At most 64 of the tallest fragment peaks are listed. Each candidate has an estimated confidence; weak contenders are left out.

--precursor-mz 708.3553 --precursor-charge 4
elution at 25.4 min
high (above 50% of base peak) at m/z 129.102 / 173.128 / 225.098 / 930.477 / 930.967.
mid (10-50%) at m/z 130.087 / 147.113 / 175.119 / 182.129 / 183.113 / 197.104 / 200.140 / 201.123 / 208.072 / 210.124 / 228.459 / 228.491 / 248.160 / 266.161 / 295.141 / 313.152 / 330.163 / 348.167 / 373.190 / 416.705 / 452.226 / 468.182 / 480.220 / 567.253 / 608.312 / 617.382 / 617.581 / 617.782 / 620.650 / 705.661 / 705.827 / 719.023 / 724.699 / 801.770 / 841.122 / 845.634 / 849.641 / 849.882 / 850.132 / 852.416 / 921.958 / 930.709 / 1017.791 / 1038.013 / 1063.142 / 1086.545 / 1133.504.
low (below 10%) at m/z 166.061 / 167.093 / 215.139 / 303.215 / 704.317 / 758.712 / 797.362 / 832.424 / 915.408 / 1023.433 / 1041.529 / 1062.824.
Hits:
#1 SLELDTPSQPVNNHHAHSHTPVEKR (0.90)
Theoretical neutral mass: 2829.3907 Da | Precursor error: +0.5 ppm | Intensity explained: 29% | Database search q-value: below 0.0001 | Protein's organism: Homo sapiens
Fragment annotation: 173.128: a2, 175.119: y1, 183.113: b2-H2O, 201.123: b2, 266.161: y4++, 295.141: PSQ-H2O internal, 303.215: y2, 313.152: PSQ internal, 330.163: b3, 620.650: y16+++, 724.699: y19+++, 832.424: y14++, 921.958: y16-NH3++, 930.477: y16++, 1038.013: y18++, 1086.545: y19++

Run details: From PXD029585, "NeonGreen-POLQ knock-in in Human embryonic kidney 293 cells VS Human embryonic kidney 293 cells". Source species: Homo sapiens. The sample: strain: HEK-293T; material: nuclear extract; extract: mNeonGreen-Trap immunoprecipitation. The peptides result from digestion with trypsin. Mass spectrometer: Orbitrap Exploris 480. Fragmentation method: HCD.